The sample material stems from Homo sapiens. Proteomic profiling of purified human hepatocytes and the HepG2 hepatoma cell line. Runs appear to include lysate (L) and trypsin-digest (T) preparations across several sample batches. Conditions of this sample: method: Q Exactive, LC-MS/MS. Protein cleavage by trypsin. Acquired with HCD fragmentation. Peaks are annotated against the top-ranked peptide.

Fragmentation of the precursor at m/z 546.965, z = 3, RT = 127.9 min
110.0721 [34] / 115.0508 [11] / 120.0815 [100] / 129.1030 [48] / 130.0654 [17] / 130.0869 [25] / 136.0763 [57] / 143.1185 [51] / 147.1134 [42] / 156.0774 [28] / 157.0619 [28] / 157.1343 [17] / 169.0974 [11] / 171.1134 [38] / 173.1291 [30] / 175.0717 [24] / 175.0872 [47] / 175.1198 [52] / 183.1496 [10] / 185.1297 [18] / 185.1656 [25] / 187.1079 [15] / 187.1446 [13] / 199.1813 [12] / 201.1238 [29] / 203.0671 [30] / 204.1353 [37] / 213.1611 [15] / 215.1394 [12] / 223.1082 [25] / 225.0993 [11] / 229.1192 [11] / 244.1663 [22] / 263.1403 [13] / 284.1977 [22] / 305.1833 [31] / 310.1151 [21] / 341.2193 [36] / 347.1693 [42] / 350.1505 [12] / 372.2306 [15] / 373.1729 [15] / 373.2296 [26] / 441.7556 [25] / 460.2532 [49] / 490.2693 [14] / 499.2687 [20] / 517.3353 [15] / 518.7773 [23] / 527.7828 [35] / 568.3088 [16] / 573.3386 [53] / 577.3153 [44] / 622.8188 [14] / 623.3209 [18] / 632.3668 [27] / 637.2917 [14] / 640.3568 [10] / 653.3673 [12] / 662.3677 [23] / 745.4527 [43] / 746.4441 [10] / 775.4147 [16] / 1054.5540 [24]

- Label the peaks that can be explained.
  147.1134 is y1 +K, 204.1353 is y2 +G, 305.1833 is y3 +T, 517.3353 is y5 +VL, 632.3668 is y6 +D, 745.4527 is y7 +I, 373.2296 is y7++, 441.7556 is y8++ +H, 499.2687 is y9++ +N(+0.98), 1054.5540 is y10 +G, 527.7828 is y10++, 577.3153 is y11++ +V, 662.3677 is y13++ +GL, 203.0671 is b2 +SD, 373.1729 is b4 +IG, 129.1030 is y1-H2O, 130.0869 is y1-NH3, 187.1079 is y2-NH3, 201.1238 is y4-NH3++, 490.2693 is y9-H2O++, 518.7773 is y10-H2O++, 568.3088 is y11-H2O++, 653.3673 is y13-H2O++, 175.0717 is a2, 284.1977 is int. IGL, 310.1151 is int. GN(+0.98)H, 110.0721 is Imm-H

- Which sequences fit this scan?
  - SDIGLVGN(+0.98)HIDVLTGK (99%)

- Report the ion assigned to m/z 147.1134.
  The signal at m/z 147.1134 is annotated y1: the last residue (K), charge 1+.